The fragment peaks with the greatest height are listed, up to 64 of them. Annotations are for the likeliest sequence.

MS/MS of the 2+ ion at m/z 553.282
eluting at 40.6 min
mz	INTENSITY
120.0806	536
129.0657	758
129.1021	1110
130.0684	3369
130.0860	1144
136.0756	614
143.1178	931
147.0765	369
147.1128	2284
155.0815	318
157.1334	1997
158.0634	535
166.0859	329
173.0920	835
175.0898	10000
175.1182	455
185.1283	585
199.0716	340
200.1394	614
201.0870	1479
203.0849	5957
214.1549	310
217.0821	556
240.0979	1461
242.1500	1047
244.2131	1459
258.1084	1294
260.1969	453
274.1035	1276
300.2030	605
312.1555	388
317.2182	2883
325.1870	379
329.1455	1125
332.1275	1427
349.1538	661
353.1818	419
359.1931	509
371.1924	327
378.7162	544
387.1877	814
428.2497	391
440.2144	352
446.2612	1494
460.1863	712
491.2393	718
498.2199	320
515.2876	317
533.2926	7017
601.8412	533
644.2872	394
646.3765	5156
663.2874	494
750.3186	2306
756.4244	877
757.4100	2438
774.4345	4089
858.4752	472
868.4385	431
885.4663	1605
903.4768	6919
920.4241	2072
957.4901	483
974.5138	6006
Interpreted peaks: 175.0898 a(2)+, 533.2926 y(5)+, 903.4768 y(8)+, 974.5138 y(9)+, 203.0849 b(2)+, 646.3765 y(6)+, 774.4345 y(7)+, 317.2182 y(3)+, 757.4100 y(7)-NH3+, 147.1128 y(1)+, 885.4663 y(8)-H2O+, 446.2612 y(4)+, 201.0870 int AE, 240.0979 int EQ-H2O, 332.1275 b(3)+, 258.1084 int EQ, 274.1035 int SEG, 130.0860 y(1)-NH3+, 329.1455 int AEQ, 129.1021 y(1)-H2O+, 242.1500 int QI, 756.4244 y(7)-H2O+, 173.0920 int AE-CO, 387.1877 int ISEG, 460.1863 b(4)+, 217.0821 int SE, 378.7162 y(7)-H2O++, 957.4901 y(9)-NH3+, 260.1969 y(2)+, 353.1818 int EQI-H2O, 428.2497 y(4)-H2O+, 199.0716 int SE-H2O, 371.1924 int EQI, 515.2876 y(5)-H2O+, 214.1549 int QI-CO
Plausible peptides:
1. MAEQISEGIK, 99%
PTMs: none | Calculated mass: 1104.5485 Da | Intensity explained: 76% | Backbone bonds with an ion: 9 of 9 | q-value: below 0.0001 | Species: Entamoeba histolytica | Neutral mass: 1104.549 Da

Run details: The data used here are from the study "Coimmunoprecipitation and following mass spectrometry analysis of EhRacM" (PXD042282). Origin (species): Entamoeba histolytica HM-1:IMSS. Digestion: trypsin. The spectra were recorded on Orbitrap Fusion Lumos.